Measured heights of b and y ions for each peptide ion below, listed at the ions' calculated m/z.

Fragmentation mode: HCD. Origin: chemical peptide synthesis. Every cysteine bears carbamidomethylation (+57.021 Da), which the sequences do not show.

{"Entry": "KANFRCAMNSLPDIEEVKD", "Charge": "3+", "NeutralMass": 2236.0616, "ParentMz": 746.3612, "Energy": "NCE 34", "msms": [[1293.619, 293, "b11"], [1180.535, 99, "b10"], [979.460, 100, "b8"], [944.457, 691, "y8"], [874.416, 142, "b15²⁺"], [848.420, 134, "b7"], [847.404, 171, "y7"], [809.895, 113, "b14²⁺"], [753.353, 407, "b13²⁺"], [732.377, 213, "y6"], [647.313, 501, "b11²⁺"], [619.293, 159, "y5"], [617.352, 72, "b5"], [590.771, 597, "b10²⁺"], [547.255, 342, "b9²⁺"], [490.251, 208, "y4"], [472.732, 223, "y8²⁺"], [424.713, 93, "b7²⁺"], [361.208, 258, "y3"], [262.140, 999, "y2"], [134.045, 82, "y1"]]}

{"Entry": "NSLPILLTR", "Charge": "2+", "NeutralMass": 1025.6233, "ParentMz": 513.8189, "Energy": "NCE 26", "msms": [[912.588, 9, "y8"], [825.556, 66, "y7"], [712.472, 999, "y6"], [638.387, 2, "b6"], [615.419, 28, "y5"], [525.303, 1, "b5"], [502.335, 44, "y4"], [413.281, 54, "y7²⁺"], [412.219, 3, "b4"], [389.251, 22, "y3"], [356.739, 177, "y6²⁺"], [315.166, 223, "b3"], [308.213, 1, "y5²⁺"], [276.167, 15, "y2"], [202.082, 121, "b2"], [175.119, 7, "y1"]]}

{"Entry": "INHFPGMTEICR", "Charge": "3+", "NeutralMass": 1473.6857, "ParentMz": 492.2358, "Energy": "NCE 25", "msms": [[1027.467, 65, "b9"], [963.439, 41, "y8"], [898.424, 61, "b8"], [866.386, 79, "y7"], [809.364, 72, "y6"], [797.376, 303, "b7"], [681.308, 70, "y11²⁺"], [678.324, 999, "y5"], [666.336, 364, "b6"], [624.287, 12, "y10²⁺"], [577.276, 771, "y4"], [555.757, 18, "y9²⁺"], [514.237, 68, "b9²⁺"], [512.262, 299, "b4"], [482.223, 94, "y8²⁺"], [449.716, 85, "b8²⁺"], [448.234, 956, "y3"], [405.186, 41, "y6²⁺"], [399.192, 74, "b7²⁺"], [365.193, 146, "b3"], [339.666, 344, "y5²⁺"], [335.150, 294, "y2"], [333.672, 74, "b6²⁺"], [305.161, 14, "b5²⁺"], [289.142, 18, "y4²⁺"], [228.134, 31, "b2"], [224.620, 62, "y3²⁺"], [175.119, 102, "y1"], [168.078, 13, "y2²⁺"]]}

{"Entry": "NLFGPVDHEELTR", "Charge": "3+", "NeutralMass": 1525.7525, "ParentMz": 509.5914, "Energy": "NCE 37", "msms": [[1152.564, 73, "y10"], [1095.543, 96, "y9"], [1009.474, 30, "b9"], [998.490, 371, "y8"], [899.422, 999, "y7"], [784.395, 992, "y6"], [650.320, 200, "y11²⁺"], [647.336, 685, "y5"], [576.786, 894, "y10²⁺"], [548.275, 780, "y9²⁺"], [518.293, 445, "y4"], [505.241, 31, "b9²⁺"], [499.749, 175, "y8²⁺"], [450.215, 333, "y7²⁺"], [392.701, 349, "y6²⁺"], [389.251, 246, "y3"], [375.203, 92, "b3"], [276.167, 137, "y2"], [228.134, 285, "b2"], [175.119, 352, "y1"]]}

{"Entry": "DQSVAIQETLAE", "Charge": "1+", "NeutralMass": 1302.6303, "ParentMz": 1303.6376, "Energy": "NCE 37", "msms": [[614.314, 74, "b6"], [501.230, 490, "b5"], [430.193, 291, "b4"], [331.125, 605, "b3"], [244.093, 999, "b2"], [219.098, 107, "y2"]]}

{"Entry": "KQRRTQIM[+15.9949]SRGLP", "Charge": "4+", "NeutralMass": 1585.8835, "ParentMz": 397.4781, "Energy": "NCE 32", "msms": [[679.875, 13, "b11²⁺"], [676.345, 10, "y6"], [573.314, 6, "b9²⁺"], [529.798, 5, "b8²⁺"], [529.309, 56, "y5"], [491.281, 194, "b12³⁺"], [486.937, 5, "y12³⁺"], [456.280, 49, "b7²⁺"], [453.586, 559, "b11³⁺"], [444.251, 310, "y11³⁺"], [434.579, 182, "b10³⁺"], [399.738, 86, "b6²⁺"], [392.217, 6, "y10³⁺"], [382.545, 5, "b9³⁺"], [335.709, 4, "b5²⁺"], [304.523, 6, "b7³⁺"], [285.185, 9, "b4²⁺"], [266.828, 12, "b6³⁺"], [229.155, 5, "y2"], [116.071, 999, "y1"]]}

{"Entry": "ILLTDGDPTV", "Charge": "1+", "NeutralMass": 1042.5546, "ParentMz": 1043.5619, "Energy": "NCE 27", "msms": [[930.478, 25, "y9"], [926.483, 119, "b9"], [825.435, 27, "b8"], [817.394, 186, "y8"], [728.383, 999, "b7"], [704.310, 267, "y7"], [613.356, 49, "b6"], [603.262, 85, "y6"], [556.334, 139, "b5"], [488.235, 33, "y5"], [441.307, 121, "b4"], [431.214, 70, "y4"], [340.259, 167, "b3"], [316.187, 611, "y3"], [227.175, 283, "b2"], [219.134, 28, "y2"]]}